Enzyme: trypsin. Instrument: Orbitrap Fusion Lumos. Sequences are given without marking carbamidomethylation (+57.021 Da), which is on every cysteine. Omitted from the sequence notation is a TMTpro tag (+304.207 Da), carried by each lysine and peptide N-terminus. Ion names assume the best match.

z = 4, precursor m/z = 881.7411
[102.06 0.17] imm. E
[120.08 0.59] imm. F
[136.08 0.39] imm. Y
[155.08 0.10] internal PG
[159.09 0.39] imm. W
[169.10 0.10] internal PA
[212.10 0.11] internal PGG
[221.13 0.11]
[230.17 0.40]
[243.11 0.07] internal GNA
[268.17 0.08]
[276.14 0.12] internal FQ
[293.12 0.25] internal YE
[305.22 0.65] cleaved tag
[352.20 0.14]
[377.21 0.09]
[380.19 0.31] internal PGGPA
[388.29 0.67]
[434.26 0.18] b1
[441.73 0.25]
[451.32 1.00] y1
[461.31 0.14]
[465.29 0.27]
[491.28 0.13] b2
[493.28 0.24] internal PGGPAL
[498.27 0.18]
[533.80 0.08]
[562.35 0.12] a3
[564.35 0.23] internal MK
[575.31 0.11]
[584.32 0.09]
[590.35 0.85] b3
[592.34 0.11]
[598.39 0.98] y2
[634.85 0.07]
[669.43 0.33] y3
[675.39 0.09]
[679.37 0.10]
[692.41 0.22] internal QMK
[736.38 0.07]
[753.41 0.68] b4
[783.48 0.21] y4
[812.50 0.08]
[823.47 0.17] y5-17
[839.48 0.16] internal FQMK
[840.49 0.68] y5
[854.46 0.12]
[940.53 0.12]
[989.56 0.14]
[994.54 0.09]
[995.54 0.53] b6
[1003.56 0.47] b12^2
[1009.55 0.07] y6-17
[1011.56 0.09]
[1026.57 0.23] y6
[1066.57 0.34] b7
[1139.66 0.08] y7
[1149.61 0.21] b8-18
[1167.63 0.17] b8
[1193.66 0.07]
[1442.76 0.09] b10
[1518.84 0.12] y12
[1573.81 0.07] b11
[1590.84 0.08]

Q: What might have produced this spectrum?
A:
1. EGVYELATFQMKPGGPALWGNAFK (confidence 0.99)

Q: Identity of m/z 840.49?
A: At m/z 840.49: y5, corresponding to the last 5 residues (GNAFK), charge 1+.

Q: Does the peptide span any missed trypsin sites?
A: There are none.

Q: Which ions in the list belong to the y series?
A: y1, y2, y3, y4, y5, y6, y7 and y12.